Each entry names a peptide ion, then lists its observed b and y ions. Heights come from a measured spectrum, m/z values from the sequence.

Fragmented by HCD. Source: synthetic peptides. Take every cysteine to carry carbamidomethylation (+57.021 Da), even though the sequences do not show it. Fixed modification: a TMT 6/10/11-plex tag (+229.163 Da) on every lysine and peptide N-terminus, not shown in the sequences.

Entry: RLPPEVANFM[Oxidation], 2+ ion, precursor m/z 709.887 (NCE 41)
166.053 55 y1+
313.122 23 y2+
386.271 44 b1+
411.755 100 b5++
461.290 45 b6++
496.808 50 b7++
499.355 19 b2+
553.830 60 b8++
596.408 3 b3+
627.364 4 b9++
822.503 85 b5+
921.572 24 b6+
992.609 19 b7+
1106.652 36 b8+

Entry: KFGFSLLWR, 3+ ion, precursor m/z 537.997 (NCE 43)
175.119 87 y1+
294.218 13 b1++
361.198 10 y2+
367.752 8 b2++
396.263 14 b3++
469.797 29 b4++
474.282 10 y3+
513.313 100 b5++
569.855 51 b6++
587.366 5 y4+
626.397 17 b7++
674.398 10 y5+
719.437 8 b8++
821.467 4 y6+
878.488 10 y7+
1025.557 17 y8+

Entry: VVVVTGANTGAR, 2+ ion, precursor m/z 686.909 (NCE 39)
175.119 38 y1+
246.156 2 y2+
303.178 7 y3+
329.239 100 b1+
404.225 6 y4+
428.307 59 b2+
518.268 2 y5+
527.375 40 b3+
589.305 2 y6+
626.444 21 b4+
646.327 11 y7+
727.492 8 b5+
747.374 16 y8+
784.513 7 b6+
846.443 19 y9+
855.550 8 b7+
945.511 23 y10+
969.593 3 b8+
1044.580 36 y11+
1127.662 1 b10+

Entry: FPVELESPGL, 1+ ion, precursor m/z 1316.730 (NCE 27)
286.176 5 y3+
373.208 4 y4+
377.239 32 b1+
474.291 2 b2+
573.360 16 b3+
615.335 1 y6+
702.402 33 b4+
744.377 1 y7+
815.486 32 b5+
940.499 25 y9+
944.529 70 b6+
1031.561 100 b7+
1128.614 2 b8+
1185.635 7 b9+

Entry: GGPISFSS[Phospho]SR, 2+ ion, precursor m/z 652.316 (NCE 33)
175.119 36 y1+
262.151 100 y2+
287.192 20 b1+
344.213 20 b2+
429.149 2 y3+
441.266 3 b3+
554.350 34 b4+
641.382 35 b5+
788.450 32 b6+
875.482 5 b7+

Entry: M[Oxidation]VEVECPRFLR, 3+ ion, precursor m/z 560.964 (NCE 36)
175.119 85 y1+
288.203 7 y2+
296.190 1 y4++
344.716 21 y5++
377.206 12 b1+
424.732 100 y6++
435.271 18 y3+
476.274 16 b2+
489.253 4 y7++
538.787 62 y8++
603.308 17 y9++
605.317 28 b3+
623.810 5 b8++
652.843 45 y10++
688.425 6 y5+
697.344 3 b9++
704.385 15 b4+
753.886 6 b10++
833.428 19 b5+
848.456 5 y6+
977.499 5 y7+
993.458 2 b6+
1076.567 3 y8+
1205.609 3 y9+
1304.678 3 y10+

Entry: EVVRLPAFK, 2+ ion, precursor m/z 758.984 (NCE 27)
359.213 26 b1+
376.276 78 y1+
458.281 26 b2+
480.813 6 y6++
523.344 13 y2+
557.350 17 b3+
571.350 12 b8++
579.882 100 y8++
691.434 62 y4+
713.451 36 b4+
804.518 38 y5+
826.535 32 b5+
994.625 6 b7+
1059.688 9 y7+
1141.693 17 b8+
1158.756 7 y8+

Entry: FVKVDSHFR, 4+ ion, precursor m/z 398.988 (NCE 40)
175.119 63 y1+
221.107 3 y5+++
230.127 51 y3++
273.643 17 y4++
322.187 100 y2+
377.239 84 b1+
417.286 78 b3++
459.246 18 y3+
466.820 8 b4++
476.307 25 b2+
524.334 47 b5++
546.278 25 y4+
559.319 4 y7++
661.305 17 y5+
760.374 4 y6+